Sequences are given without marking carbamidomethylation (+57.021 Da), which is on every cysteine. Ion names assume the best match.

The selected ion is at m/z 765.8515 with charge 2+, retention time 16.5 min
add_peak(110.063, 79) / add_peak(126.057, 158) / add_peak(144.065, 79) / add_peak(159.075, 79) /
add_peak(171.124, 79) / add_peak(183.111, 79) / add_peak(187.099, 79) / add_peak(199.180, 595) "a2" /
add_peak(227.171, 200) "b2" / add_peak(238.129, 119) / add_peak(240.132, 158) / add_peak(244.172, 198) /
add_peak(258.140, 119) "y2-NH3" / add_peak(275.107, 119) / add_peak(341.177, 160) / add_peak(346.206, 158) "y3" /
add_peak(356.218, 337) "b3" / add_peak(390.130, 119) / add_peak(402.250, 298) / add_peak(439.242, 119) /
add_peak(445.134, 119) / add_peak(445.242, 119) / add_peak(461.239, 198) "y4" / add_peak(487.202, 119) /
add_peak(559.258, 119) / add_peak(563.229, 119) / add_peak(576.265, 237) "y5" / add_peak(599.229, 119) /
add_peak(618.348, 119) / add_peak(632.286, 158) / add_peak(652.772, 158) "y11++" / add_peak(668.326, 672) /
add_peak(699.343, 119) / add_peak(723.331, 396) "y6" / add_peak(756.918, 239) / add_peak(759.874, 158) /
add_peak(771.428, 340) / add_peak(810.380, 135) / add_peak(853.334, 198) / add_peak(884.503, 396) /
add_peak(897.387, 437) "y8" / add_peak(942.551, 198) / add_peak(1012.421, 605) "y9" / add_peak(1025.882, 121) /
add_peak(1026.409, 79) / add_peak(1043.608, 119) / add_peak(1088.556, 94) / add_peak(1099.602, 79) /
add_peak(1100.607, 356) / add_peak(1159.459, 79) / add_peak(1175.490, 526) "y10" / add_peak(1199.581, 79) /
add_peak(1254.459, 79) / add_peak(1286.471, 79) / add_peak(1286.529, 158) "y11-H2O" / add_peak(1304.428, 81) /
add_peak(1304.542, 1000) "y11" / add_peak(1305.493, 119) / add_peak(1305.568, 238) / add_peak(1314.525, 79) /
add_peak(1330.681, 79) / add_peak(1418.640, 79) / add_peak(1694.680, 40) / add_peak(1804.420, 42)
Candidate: LIEYDSSFDDAQK [very strong, 99%]
Calculated monoisotopic mass: 1529.6886 Da | Precursor mass error: -0.1 ppm | Bonds covered: 8 of 12 | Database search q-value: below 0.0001 | Order taken from the database: A11-K13

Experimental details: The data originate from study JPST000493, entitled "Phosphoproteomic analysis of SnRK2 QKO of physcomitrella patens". Sample details: organism: Physcomitrella patens. Cleavage enzyme: trypsin. Spectra from TripleTOF 5600.